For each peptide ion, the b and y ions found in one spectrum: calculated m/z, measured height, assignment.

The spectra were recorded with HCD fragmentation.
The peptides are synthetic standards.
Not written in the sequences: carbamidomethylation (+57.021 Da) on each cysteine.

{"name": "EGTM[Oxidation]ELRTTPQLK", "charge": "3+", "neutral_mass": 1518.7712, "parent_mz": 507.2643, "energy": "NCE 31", "moz": [147.113, 187.071, 243.158, 260.197, 422.256, 478.798, 485.308, 543.319, 586.356, 616.837, 667.361, 687.404, 695.872, 1035.478], "ab": [16.2, 2.5, 5.3, 11.7, 33.9, 62.9, 46.9, 100.0, 4.8, 52.9, 21.2, 11.3, 16.0, 0.8], "annotation": ["y1", "b2", "y4²⁺", "y2", "y7²⁺", "y8²⁺", "y4", "y9²⁺", "y5", "y10²⁺", "y11²⁺", "y6", "y12²⁺", "b9"]}

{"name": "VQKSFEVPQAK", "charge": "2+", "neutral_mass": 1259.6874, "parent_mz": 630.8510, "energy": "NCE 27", "moz": [147.113, 218.150, 228.134, 346.208, 356.229, 443.261, 517.287, 522.280, 542.330, 581.317, 590.330, 671.372, 719.372, 818.441, 905.473, 915.493, 1033.568, 1043.552, 1114.589, 1161.626], "ab": [7.4, 9.1, 73.2, 2.4, 10.6, 100.0, 96.3, 1.9, 21.0, 22.9, 4.5, 16.3, 7.7, 49.7, 90.4, 1.3, 72.1, 3.8, 4.5, 0.8], "annotation": ["y1", "y2", "b2", "y3", "b3", "y4", "y9²⁺", "b9²⁺", "y5", "y10²⁺", "b5", "y6", "b6", "y7", "y8", "b8", "y9", "b9", "b10", "y10"]}

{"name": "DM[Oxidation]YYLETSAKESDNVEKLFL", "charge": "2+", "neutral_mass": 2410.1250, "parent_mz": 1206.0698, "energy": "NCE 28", "moz": [263.070, 426.133, 520.349, 589.196, 649.392, 674.292, 702.280, 831.323, 832.343, 862.503, 881.877, 911.975, 932.371, 946.399, 977.530, 993.507, 1010.446, 1066.988, 1075.039, 1140.522, 1148.556, 1193.605], "ab": [28.6, 44.8, 24.7, 34.8, 14.4, 6.6, 16.1, 13.0, 5.5, 11.2, 10.3, 5.1, 12.0, 11.6, 5.4, 9.7, 18.5, 100.0, 13.3, 62.5, 12.5, 5.9], "annotation": ["b2", "b3", "y4", "b4", "y5", "b11²⁺", "b5", "b6", "b14²⁺", "y7", "b15²⁺", "y16²⁺", "b7", "b16²⁺", "y8", "y17²⁺", "b17²⁺", "b18²⁺", "y18²⁺", "b19²⁺", "y19²⁺", "y10"]}

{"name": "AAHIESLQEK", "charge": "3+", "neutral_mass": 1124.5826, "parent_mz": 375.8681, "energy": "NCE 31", "moz": [143.081, 147.113, 259.153, 276.155, 280.140, 393.224, 404.214, 492.261, 517.298, 522.267, 527.780, 604.330, 609.299, 733.373, 846.457], "ab": [8.2, 83.3, 8.8, 23.2, 100.0, 40.0, 31.2, 18.7, 32.7, 30.8, 26.0, 37.6, 51.9, 13.7, 24.1], "annotation": ["b2", "y1", "y4²⁺", "y2", "b3", "b4", "y3", "y8²⁺", "y4", "b5", "y9²⁺", "y5", "b6", "y6", "y7"]}

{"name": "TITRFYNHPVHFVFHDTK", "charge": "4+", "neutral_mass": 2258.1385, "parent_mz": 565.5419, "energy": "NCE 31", "moz": [147.113, 215.139, 248.160, 250.627, 324.161, 363.187, 373.695, 409.549, 447.229, 456.239, 472.288, 500.246, 515.759, 517.264, 538.284, 565.791, 613.819, 615.325, 632.993, 647.315, 671.336, 682.343, 682.349, 683.854, 705.018, 720.038, 746.383, 757.389, 782.420, 806.923, 880.457, 893.452, 896.462, 1030.510, 1033.521, 1229.643], "ab": [28.4, 10.9, 100.0, 3.4, 3.0, 19.1, 2.2, 3.3, 11.7, 11.9, 2.3, 24.5, 24.9, 27.8, 3.5, 94.3, 35.7, 28.6, 2.9, 57.4, 58.7, 51.4, 51.4, 74.3, 4.2, 3.9, 28.3, 29.3, 7.4, 18.7, 18.5, 17.1, 48.9, 9.8, 33.1, 8.0], "annotation": ["y1", "b2", "y2", "y4²⁺", "y5²⁺", "y3", "y6²⁺", "y10³⁺", "y7²⁺", "b11³⁺", "b4", "y4", "y8²⁺", "b8²⁺", "b13³⁺", "b9²⁺", "y10²⁺", "b10²⁺", "b15³⁺", "y5", "b16³⁺", "y16³⁺", "y11²⁺", "b11²⁺", "b17³⁺", "y17³⁺", "y6", "b12²⁺", "b6", "b13²⁺", "b14²⁺", "y7", "b7", "y8", "b8", "b10"]}

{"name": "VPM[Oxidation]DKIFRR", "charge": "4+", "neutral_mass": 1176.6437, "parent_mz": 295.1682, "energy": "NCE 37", "moz": [175.119, 239.648, 296.190, 331.220, 360.237, 417.751, 478.288, 491.269, 591.373, 719.468], "ab": [100.0, 5.5, 17.9, 3.6, 95.1, 35.1, 19.6, 1.6, 12.5, 2.1], "annotation": ["y1", "y3²⁺", "y4²⁺", "y2", "y5²⁺", "y6²⁺", "y3", "y7²⁺", "y4", "y5"]}